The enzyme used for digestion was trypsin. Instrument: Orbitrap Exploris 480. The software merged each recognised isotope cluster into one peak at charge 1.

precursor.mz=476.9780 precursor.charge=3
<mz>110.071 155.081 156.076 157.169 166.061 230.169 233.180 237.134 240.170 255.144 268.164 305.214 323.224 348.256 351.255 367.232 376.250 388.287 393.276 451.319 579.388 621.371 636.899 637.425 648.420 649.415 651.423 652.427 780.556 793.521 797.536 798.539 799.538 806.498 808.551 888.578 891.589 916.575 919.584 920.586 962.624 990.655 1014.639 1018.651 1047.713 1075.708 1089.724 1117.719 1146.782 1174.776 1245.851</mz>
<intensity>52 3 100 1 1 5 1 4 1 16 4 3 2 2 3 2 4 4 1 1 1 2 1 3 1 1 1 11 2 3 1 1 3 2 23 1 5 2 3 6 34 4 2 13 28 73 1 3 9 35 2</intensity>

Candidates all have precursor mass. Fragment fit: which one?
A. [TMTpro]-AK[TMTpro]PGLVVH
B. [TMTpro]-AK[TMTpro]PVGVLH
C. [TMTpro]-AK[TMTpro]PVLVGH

A

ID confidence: very strong
Matched peaks: 110.071 (immonium H) | 155.081 (int(PG)) | 156.076 (y_1) | 237.134 (y_2-H2O) | 255.144 (y_2) | 268.164 (int(PGL)) | 305.214 (tag ion) | 348.256 (a_1) | 367.232 (int(PGLV)) | 376.250 (b_1) | 621.371 (y_6) | 637.425 (b_7++) | 780.556 (a_2) | 808.551 (b_2) | 888.578 (b_3-NH3) | 962.624 (b_4) | 1047.713 (a_5) | 1075.708 (b_5) | 1146.782 (a_6) | 1174.776 (b_6)